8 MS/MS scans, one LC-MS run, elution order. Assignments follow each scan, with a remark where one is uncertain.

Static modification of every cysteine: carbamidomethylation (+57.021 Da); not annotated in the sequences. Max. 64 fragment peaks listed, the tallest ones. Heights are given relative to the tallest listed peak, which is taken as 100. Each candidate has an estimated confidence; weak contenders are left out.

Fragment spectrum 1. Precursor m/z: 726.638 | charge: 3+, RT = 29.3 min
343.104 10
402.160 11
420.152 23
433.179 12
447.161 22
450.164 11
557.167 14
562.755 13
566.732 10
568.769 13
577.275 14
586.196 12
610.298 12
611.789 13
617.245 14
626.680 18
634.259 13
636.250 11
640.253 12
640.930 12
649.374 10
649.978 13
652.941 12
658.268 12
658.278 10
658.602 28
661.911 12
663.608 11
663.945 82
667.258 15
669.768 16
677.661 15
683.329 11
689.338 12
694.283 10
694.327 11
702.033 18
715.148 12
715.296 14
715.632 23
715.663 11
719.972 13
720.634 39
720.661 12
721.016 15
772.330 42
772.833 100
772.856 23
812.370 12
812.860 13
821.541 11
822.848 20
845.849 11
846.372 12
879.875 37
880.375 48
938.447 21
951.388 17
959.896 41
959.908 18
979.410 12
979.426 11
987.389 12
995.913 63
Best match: STACNTPLSNFESHQNY[+79.9663]K [weak]; alternatively STACNTPLSNFES[+79.9663]HQNYK [weak]
The peaks do not settle the modification site.
Identified fragments, assuming the first:
343.104 10 ?
402.160 11 ?
420.152 23 b4
433.179 12 ?
447.161 22 int TACN
450.164 11 ?
557.167 14 ?
562.755 13 ?
566.732 10 y8^2
568.769 13 ?
577.275 14 ?
586.196 12 ?
610.298 12 ?
611.789 13 ?
617.245 14 b6-18
626.680 18 ?
634.259 13 ?
636.250 11 ?
640.253 12 ?
640.930 12 ?
649.374 10 ?
649.978 13 ?
652.941 12 ?
658.268 12 y10-18^2
658.278 10 ?
658.602 28 ?
661.911 12 ?
663.608 11 ?
663.945 82 y16^3
667.258 15 y10^2
669.768 16 ?
677.661 15 ?
683.329 11 ?
689.338 12 ?
694.283 10 ?
694.327 11 ?
702.033 18 ?
715.148 12 ?
715.296 14 y11-17^2
715.632 23 ?
715.663 11 ?
719.972 13 ?
720.634 39 parent-18^3
720.661 12 ?
721.016 15 ?
772.330 42 y12^2
772.833 100 ?
772.856 23 ?
812.370 12 ?
812.860 13 ?
821.541 11 ?
822.848 20 y13^2
845.849 11 ?
846.372 12 ?
879.875 37 y14^2
880.375 48 y14^2 isotope
938.447 21 ?
951.388 17 y15-17^2
959.896 41 y15^2
959.908 18 ?
979.410 12 ?
979.426 11 ?
987.389 12 ?
995.913 63 ?

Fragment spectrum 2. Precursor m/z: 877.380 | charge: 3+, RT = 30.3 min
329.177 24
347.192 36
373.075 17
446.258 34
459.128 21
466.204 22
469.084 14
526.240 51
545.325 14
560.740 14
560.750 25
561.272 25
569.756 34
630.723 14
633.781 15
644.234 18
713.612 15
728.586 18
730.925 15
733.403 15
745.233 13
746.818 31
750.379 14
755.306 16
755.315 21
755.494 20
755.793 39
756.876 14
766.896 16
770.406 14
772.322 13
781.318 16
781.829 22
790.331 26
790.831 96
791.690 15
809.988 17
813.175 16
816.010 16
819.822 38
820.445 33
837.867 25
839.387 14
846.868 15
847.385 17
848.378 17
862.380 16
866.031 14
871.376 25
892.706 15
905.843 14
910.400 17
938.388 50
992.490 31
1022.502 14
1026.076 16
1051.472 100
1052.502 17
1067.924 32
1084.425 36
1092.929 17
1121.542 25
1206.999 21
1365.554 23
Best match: HEQADEDLLSQY[+79.9663]EN[+0.9840]GSSTVVEAK [strong]
Theoretical neutral mass: 2629.1069 Da
Explained intensity: 56%
Bonds covered: 13 of 22
Identified fragments:
329.177 24 y3-18
347.192 36 y3
373.075 17 ?
446.258 34 y4
459.128 21 int SQY[+79.9663]
466.204 22 b4
469.084 14 ?
526.240 51 b9^2
545.325 14 y5
560.740 14 ?
560.750 25 b10-18^2
561.272 25 y11^2
569.756 34 b10^2
630.723 14 ?
633.781 15 b11^2
644.234 18 ?
713.612 15 ?
728.586 18 ?
730.925 15 ?
733.403 15 y7
745.233 13 ?
746.818 31 y13^2
750.379 14 ?
755.306 16 b12^2
755.315 21 ?
755.494 20 ?
755.793 39 ?
756.876 14 ?
766.896 16 ?
770.406 14 ?
772.322 13 ?
781.318 16 y14-18^2
781.829 22 y14-17^2
790.331 26 y14^2
790.831 96 ?
791.690 15 ?
809.988 17 ?
813.175 16 ?
816.010 16 ?
819.822 38 b13^2
820.445 33 y8
837.867 25 y15-18^2
839.387 14 ?
846.868 15 y15^2
847.385 17 ?
848.378 17 ?
862.380 16 ?
866.031 14 ?
871.376 25 parent-18^3
892.706 15 ?
905.843 14 b15^2
910.400 17 ?
938.388 50 b8
992.490 31 y10
1022.502 14 ?
1026.076 16 ?
1051.472 100 b9
1052.502 17 ?
1067.924 32 ?
1084.425 36 b19-17^2
1092.929 17 b19^2
1121.542 25 y11
1206.999 21 b21^2
1365.554 23 ?

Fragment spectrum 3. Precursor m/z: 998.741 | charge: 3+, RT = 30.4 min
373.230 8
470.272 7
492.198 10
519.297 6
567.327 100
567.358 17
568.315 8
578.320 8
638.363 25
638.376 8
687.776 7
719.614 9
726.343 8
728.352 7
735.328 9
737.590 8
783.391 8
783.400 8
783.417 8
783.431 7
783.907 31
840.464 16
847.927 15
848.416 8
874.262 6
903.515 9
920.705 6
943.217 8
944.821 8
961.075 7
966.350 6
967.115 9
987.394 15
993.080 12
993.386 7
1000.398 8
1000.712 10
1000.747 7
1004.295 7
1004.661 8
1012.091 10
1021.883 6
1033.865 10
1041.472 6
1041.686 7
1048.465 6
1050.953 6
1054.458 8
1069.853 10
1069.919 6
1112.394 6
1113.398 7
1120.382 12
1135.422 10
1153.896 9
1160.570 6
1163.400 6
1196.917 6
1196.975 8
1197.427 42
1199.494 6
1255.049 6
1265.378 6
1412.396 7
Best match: M[+15.9949]CY[+79.9663]QCESEDEPQADGSGLTTAPPTPR as its M+1 isotope [weak]; alternatively M[+15.9949]CYQCES[+79.9663]EDEPQADGSGLTTAPPTPR as its M+1 isotope [very weak]
The peaks do not settle the modification site.
Identified fragments, assuming the first:
373.230 8 ?
470.272 7 y4
492.198 10 ?
519.297 6 ?
567.327 100 y5
567.358 17 ?
568.315 8 ?
578.320 8 ?
638.363 25 y6
638.376 8 ?
687.776 7 ?
719.614 9 ?
726.343 8 ?
728.352 7 ?
735.328 9 ?
737.590 8 ?
783.391 8 ?
783.400 8 y16^2
783.417 8 ?
783.431 7 ?
783.907 31 y16^2 isotope
840.464 16 y8
847.927 15 y17^2
848.416 8 ?
874.262 6 ?
903.515 9 ?
920.705 6 ?
943.217 8 ?
944.821 8 ?
961.075 7 ?
966.350 6 ?
967.115 9 ?
987.394 15 ?
993.080 12 ?
993.386 7 ?
1000.398 8 ?
1000.712 10 ?
1000.747 7 ?
1004.295 7 ?
1004.661 8 ?
1012.091 10 ?
1021.883 6 ?
1033.865 10 ?
1041.472 6 ?
1041.686 7 ?
1048.465 6 ?
1050.953 6 ?
1054.458 8 ?
1069.853 10 ?
1069.919 6 ?
1112.394 6 ?
1113.398 7 ?
1120.382 12 ?
1135.422 10 ?
1153.896 9 ?
1160.570 6 ?
1163.400 6 ?
1196.917 6 ?
1196.975 8 ?
1197.427 42 ?
1199.494 6 ?
1255.049 6 ?
1265.378 6 ?
1412.396 7 ?

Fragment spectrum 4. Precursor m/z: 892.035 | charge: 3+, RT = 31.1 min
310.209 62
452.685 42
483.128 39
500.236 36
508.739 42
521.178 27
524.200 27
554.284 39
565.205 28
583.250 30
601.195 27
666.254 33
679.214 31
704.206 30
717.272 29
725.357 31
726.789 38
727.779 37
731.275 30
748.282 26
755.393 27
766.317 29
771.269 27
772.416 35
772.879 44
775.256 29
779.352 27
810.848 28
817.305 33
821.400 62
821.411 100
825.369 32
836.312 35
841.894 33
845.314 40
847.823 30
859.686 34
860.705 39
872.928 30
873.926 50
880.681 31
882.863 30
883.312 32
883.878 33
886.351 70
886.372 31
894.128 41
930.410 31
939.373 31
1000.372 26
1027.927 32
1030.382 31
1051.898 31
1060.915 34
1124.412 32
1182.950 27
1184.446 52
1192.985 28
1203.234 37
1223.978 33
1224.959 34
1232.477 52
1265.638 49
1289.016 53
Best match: PLVEDNEEESCY[+79.9663]ILHSSSNEDK [weak]
Identified fragments:
310.209 62 b3
452.685 42 ?
483.128 39 ?
500.236 36 ?
508.739 42 y9^2
521.178 27 ?
524.200 27 ?
554.284 39 b5
565.205 28 ?
583.250 30 ?
601.195 27 ?
666.254 33 ?
679.214 31 ?
704.206 30 ?
717.272 29 ?
725.357 31 ?
726.789 38 ?
727.779 37 ?
731.275 30 ?
748.282 26 ?
755.393 27 ?
766.317 29 y7
771.269 27 ?
772.416 35 ?
772.879 44 ?
775.256 29 ?
779.352 27 b7-18
810.848 28 ?
817.305 33 ?
821.400 62 ?
821.411 100 ?
825.369 32 ?
836.312 35 ?
841.894 33 ?
845.314 40 ?
847.823 30 ?
859.686 34 y21^3
860.705 39 ?
872.928 30 ?
873.926 50 ?
880.681 31 ?
882.863 30 ?
883.312 32 ?
883.878 33 ?
886.351 70 parent-17^3
886.372 31 ?
894.128 41 ?
930.410 31 ?
939.373 31 y15^2
1000.372 26 ?
1027.927 32 ?
1030.382 31 ?
1051.898 31 y17-18^2
1060.915 34 y17^2
1124.412 32 ?
1182.950 27 y19^2
1184.446 52 ?
1192.985 28 ?
1203.234 37 ?
1223.978 33 y20-17^2
1224.959 34 ?
1232.477 52 y20^2
1265.638 49 ?
1289.016 53 y21^2

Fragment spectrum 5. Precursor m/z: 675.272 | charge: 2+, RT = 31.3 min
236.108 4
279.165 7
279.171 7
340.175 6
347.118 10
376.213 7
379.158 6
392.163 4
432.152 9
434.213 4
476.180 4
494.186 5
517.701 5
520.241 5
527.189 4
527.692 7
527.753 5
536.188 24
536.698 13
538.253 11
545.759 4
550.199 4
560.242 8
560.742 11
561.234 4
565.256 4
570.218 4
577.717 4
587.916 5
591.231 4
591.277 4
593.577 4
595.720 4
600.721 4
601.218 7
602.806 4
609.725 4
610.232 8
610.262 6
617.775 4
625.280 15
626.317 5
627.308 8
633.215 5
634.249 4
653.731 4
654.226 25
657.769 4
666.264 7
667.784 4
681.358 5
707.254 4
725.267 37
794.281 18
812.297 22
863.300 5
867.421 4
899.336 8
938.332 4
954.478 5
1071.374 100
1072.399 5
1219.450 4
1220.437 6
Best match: RNS[+79.9663]SEASSGDFL [moderate]; alternatively RNSS[+79.9663]EASSGDFL [very weak]
The peaks do not settle the modification site.
Identified fragments, assuming the first:
236.108 4 ?
279.165 7 ?
279.171 7 y2
340.175 6 b3-98
347.118 10 int SSGD
376.213 7 ?
379.158 6 ?
392.163 4 ?
432.152 9 ?
434.213 4 ?
476.180 4 ?
494.186 5 ?
517.701 5 ?
520.241 5 y5-18
527.189 4 b10-18^2
527.692 7 ?
527.753 5 ?
536.188 24 b10^2
536.698 13 ?
538.253 11 y5
545.759 4 ?
550.199 4 ?
560.242 8 ?
560.742 11 b11-98^2
561.234 4 ?
565.256 4 ?
570.218 4 ?
577.717 4 ?
587.916 5 ?
591.231 4 ?
591.277 4 ?
593.577 4 ?
595.720 4 ?
600.721 4 b11-18^2
601.218 7 b11-17^2
602.806 4 ?
609.725 4 b11^2
610.232 8 ?
610.262 6 ?
617.775 4 ?
625.280 15 y6
626.317 5 ?
627.308 8 ?
633.215 5 ?
634.249 4 ?
653.731 4 ?
654.226 25 b5
657.769 4 ?
666.264 7 parent-18^2
667.784 4 ?
681.358 5 ?
707.254 4 b6-18
725.267 37 b6
794.281 18 b7-18
812.297 22 b7
863.300 5 ?
867.421 4 ?
899.336 8 b8
938.332 4 b9-18
954.478 5 ?
1071.374 100 b10
1072.399 5 ?
1219.450 4 ?
1220.437 6 ?

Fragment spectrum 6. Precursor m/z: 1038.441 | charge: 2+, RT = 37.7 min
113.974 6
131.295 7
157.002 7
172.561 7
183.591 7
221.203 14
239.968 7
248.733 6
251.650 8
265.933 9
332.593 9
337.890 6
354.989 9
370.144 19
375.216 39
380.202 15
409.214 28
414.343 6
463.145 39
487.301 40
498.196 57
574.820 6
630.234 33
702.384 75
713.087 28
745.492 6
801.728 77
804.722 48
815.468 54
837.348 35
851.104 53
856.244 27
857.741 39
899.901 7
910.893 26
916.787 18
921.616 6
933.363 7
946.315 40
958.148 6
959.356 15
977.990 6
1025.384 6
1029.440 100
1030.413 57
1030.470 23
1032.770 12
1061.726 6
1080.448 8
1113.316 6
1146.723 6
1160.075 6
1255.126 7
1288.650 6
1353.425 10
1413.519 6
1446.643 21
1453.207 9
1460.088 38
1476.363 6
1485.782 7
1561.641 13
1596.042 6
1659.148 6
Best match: QEQEDY[+79.9663]QEMLQSLAQR [weak]
Identified fragments:
113.974 6 ?
131.295 7 ?
157.002 7 ?
172.561 7 ?
183.591 7 ?
221.203 14 ?
239.968 7 ?
248.733 6 ?
251.650 8 ?
265.933 9 ?
332.593 9 ?
337.890 6 ?
354.989 9 ?
370.144 19 ?
375.216 39 ?
380.202 15 ?
409.214 28 ?
414.343 6 ?
463.145 39 ?
487.301 40 y4
498.196 57 ?
574.820 6 ?
630.234 33 b5
702.384 75 y6
713.087 28 ?
745.492 6 ?
801.728 77 ?
804.722 48 ?
815.468 54 y7
837.348 35 y13-17^2
851.104 53 ?
856.244 27 b6-17
857.741 39 ?
899.901 7 ?
910.893 26 ?
916.787 18 ?
921.616 6 ?
933.363 7 ?
946.315 40 ?
958.148 6 ?
959.356 15 ?
977.990 6 ?
1025.384 6 ?
1029.440 100 parent-18^2
1030.413 57 ?
1030.470 23 ?
1032.770 12 ?
1061.726 6 ?
1080.448 8 ?
1113.316 6 ?
1146.723 6 ?
1160.075 6 ?
1255.126 7 ?
1288.650 6 ?
1353.425 10 ?
1413.519 6 ?
1446.643 21 y11
1453.207 9 ?
1460.088 38 ?
1476.363 6 ?
1485.782 7 ?
1561.641 13 y12
1596.042 6 ?
1659.148 6 ?

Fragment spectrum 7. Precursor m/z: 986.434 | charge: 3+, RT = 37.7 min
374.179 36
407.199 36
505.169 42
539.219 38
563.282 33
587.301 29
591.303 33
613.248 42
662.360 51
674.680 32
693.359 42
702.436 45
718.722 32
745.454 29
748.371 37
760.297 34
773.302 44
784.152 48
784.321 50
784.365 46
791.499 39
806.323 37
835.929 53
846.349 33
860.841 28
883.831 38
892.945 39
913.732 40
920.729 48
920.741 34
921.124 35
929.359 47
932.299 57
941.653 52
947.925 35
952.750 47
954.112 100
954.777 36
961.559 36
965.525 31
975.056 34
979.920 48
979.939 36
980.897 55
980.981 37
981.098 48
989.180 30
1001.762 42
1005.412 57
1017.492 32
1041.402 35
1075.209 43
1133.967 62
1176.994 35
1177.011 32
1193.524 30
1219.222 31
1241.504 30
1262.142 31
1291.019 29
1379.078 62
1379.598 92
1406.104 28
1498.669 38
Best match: not identified

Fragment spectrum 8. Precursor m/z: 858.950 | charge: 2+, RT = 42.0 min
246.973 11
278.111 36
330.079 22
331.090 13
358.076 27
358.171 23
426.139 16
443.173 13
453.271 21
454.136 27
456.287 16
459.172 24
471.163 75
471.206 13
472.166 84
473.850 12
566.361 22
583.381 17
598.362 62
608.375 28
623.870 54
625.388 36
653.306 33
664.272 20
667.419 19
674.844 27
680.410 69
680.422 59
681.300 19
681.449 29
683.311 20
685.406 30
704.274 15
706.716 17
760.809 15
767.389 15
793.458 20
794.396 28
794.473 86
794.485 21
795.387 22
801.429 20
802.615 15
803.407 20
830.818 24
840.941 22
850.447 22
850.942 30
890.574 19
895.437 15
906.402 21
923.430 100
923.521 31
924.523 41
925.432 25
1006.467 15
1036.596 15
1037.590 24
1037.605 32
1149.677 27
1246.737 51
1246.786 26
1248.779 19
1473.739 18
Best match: NY[+79.9663]LPLLEPVKPEPK [very strong]
Theoretical neutral mass: 1715.8899 Da
Explained intensity: 51%
Bonds covered: 8 of 13
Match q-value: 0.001
Identified fragments:
246.973 11 ?
278.111 36 ?
330.079 22 a2
331.090 13 ?
358.076 27 b2
358.171 23 ?
426.139 16 ?
443.173 13 a3
453.271 21 int PLLE
454.136 27 b3-17
456.287 16 ?
459.172 24 ?
471.163 75 b3
471.206 13 ?
472.166 84 ?
473.850 12 ?
566.361 22 ?
583.381 17 ?
598.362 62 y5
608.375 28 ?
623.870 54 y11^2
625.388 36 ?
653.306 33 a5
664.272 20 b5-17
667.419 19 ?
674.844 27 ?
680.410 69 y6-17
680.422 59 y12^2
681.300 19 b5
681.449 29 ?
683.311 20 ?
685.406 30 ?
704.274 15 ?
706.716 17 ?
760.809 15 ?
767.389 15 ?
793.458 20 ?
794.396 28 b6
794.473 86 y7
794.485 21 ?
795.387 22 ?
801.429 20 ?
802.615 15 ?
803.407 20 ?
830.818 24 ?
840.941 22 ?
850.447 22 parent-17^2
850.942 30 parent-17^2 isotope
890.574 19 ?
895.437 15 a7
906.402 21 b7-17
923.430 100 b7
923.521 31 y8
924.523 41 ?
925.432 25 ?
1006.467 15 ?
1036.596 15 y9
1037.590 24 ?
1037.605 32 ?
1149.677 27 y10
1246.737 51 y11
1246.786 26 ?
1248.779 19 ?
1473.739 18 b12

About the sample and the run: Species sampled: Homo sapiens. Lysate digested with EasyPep Mini kit; phosphopeptides enriched with High-Select TiO2 kit; LC-MS/MS. The sample: strain: HEK293T; material: cell lysate; extract: TiO2 phosphopeptide enrichment. The peptides come from proteins digested with trypsin.